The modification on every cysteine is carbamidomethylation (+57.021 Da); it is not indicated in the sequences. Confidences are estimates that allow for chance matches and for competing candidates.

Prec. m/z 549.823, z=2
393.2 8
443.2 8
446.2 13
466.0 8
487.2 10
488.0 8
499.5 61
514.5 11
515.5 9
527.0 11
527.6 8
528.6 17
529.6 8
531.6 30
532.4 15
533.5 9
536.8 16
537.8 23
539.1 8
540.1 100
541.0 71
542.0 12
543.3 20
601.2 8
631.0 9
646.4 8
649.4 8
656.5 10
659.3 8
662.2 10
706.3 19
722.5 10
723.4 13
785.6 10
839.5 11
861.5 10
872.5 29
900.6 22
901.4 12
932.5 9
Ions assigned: 443.2 b4, 499.5 y9 2+, 543.3 y5, 656.5 y6, 785.6 y7, 839.5 b8, 900.6 y8, 901.4 y8 13C
Proposed sequence: TPDELLAVLK [0.99]
Molecular formula: C50H87N11O16
Monoisotopic mass: 1097.6332 Da
Cleavages seen: 6 of 9
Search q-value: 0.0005
Protein: Protein OS-9 homolog (KP509_13G096800, A0A8T2TG05)
Residues: 114-123
Residues the ladder does not order: L6-V8, L9-K10

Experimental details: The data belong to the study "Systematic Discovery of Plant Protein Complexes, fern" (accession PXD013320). The sample was prepared from Ceratopteris richardii. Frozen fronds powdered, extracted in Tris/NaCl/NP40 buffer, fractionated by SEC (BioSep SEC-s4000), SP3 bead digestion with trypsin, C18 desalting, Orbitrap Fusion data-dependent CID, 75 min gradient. Sample conditions: run type: fraction series; material: frond extract; extract: native extract, size exclusion chromatography. The peptides result from digestion with trypsin. Instrument = Orbitrap Fusion. Fragments were measured at unit resolution, so match them within 0.5 m/z.